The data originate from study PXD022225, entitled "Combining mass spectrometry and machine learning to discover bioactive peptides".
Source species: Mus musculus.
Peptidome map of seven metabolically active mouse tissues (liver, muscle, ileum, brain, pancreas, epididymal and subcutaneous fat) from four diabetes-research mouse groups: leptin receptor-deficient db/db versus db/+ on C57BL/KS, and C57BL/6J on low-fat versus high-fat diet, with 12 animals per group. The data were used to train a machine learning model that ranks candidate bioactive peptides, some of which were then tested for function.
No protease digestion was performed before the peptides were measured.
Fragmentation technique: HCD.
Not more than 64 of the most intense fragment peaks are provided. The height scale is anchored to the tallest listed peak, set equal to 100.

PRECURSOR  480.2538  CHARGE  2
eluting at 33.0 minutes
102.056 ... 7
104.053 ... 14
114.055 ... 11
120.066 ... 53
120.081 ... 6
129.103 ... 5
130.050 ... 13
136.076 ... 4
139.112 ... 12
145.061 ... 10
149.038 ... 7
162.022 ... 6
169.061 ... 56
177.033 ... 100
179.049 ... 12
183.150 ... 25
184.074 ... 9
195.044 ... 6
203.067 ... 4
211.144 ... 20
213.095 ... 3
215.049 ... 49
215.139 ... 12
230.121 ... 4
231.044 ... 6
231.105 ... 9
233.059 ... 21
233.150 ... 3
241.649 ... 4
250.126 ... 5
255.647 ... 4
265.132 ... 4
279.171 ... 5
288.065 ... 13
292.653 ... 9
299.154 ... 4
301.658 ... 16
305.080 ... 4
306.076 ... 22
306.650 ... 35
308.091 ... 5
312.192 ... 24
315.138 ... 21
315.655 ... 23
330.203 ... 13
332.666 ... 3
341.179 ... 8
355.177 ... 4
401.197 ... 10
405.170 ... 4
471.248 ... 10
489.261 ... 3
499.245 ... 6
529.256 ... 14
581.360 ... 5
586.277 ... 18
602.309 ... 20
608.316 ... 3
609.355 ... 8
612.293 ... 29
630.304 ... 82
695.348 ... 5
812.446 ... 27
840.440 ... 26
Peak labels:
120.066: y1 +T
233.150: y2 +L
330.203: y3 +P
114.055: b1 +[Acetyl]-A
401.197: b3 +MR
529.256: b4 +Q
265.132: b4^2
630.304: b5 +T
315.655: b5^2
840.440: b7 +PL
102.056: y1-H2O
215.139: y2-H2O
312.192: y3-H2O
612.293: b5-H2O
306.650: b5-H2O^2
355.177: b6-H2O^2
602.309: a5
812.446: a7
471.248: p-H2O^2
104.053: immonium M
Peptide call: [Acetyl]-AMRQTPLT
ID confidence: firm
PTMs: acetylation on the N-terminus
Theoretical neutral mass: 958.4906 Da
Precursor error: +2.5 ppm
Bonds covered: 6 of 7
Protein match: Serine-threonine kinase receptor-associated protein (Strap, Q9Z1Z2)
Protein positions: 2-9